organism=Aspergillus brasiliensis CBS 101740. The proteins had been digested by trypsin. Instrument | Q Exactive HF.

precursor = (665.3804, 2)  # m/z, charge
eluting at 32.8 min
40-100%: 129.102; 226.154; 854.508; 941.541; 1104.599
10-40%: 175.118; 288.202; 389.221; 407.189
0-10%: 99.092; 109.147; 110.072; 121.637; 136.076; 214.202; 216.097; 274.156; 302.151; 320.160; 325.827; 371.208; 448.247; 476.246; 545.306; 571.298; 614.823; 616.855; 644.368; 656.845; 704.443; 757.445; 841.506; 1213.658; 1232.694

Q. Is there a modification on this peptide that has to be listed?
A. No, nothing to report.

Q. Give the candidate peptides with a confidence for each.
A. PKYSPIVQELR
Chance of being right: 99%

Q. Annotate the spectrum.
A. {"1104.599": "y9+", "854.508": "y7+", "941.541": "y8+", "226.154": "b2+", "389.221": "b3+", "288.202": "y2+", "175.118": "y1+", "476.246": "b4+", "616.855": "y10++", "1232.694": "y10+", "136.076": "immonium Y", "448.247": "b8-H2O++", "644.368": "y5+", "757.445": "y6+", "371.208": "b3-H2O+", "545.306": "y4+"}

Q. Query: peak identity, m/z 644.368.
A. m/z 644.368 is due to y5+, that is, the last 5 residues (VQELR), charge 1+.